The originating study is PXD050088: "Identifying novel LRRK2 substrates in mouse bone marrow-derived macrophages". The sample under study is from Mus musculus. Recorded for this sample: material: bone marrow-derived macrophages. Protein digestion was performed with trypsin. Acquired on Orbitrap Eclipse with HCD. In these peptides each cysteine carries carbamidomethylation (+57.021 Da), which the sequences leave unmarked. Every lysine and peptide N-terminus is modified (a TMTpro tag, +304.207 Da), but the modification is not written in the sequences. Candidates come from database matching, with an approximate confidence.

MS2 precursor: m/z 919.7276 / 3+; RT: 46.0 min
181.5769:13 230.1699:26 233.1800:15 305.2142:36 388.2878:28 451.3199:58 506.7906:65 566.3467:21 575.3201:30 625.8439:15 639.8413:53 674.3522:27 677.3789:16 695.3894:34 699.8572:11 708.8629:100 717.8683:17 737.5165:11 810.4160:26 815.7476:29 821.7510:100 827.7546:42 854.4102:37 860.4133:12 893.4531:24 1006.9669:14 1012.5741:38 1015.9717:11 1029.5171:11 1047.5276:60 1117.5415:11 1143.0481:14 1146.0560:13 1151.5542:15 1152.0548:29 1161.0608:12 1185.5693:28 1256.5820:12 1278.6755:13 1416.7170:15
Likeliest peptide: KCDHES[Phospho]S[Phospho]PGT[Phospho]DEDK
Match probability: 0.98
Mods: phosphorylation on S6, phosphorylation on S7 and phosphorylation on T10; Molecular formula: C86[13C]21H175N22[15N]6O47P3S; Calculated monoisotopic mass: 2756.1625 Da; Share of listed intensity explained: 45%; Cleavages seen: 8 of 13; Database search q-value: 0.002; Protein: Peptidyl-prolyl cis-trans isomerase G (Ppig, A2AR02); Organism: Mus musculus; Residues whose order the peaks leave open: C2-D3, S6-T10
Assigned peaks: 305.2142 is whole tag | 451.3199 is y_1 | 506.7906 is b_3++ | 566.3467 is y_2 | 575.3201 is b_4++ | 639.8413 is b_5++ | 674.3522 is b_6-H3PO4++ | 677.3789 is y_3-H2O | 695.3894 is y_3 | 737.5165 is b_1 | 810.4160 is y_4 | 893.4531 is y_5-H3PO4 | 1012.5741 is b_3 | 1047.5276 is y_7-H3PO4 | 1278.6755 is b_5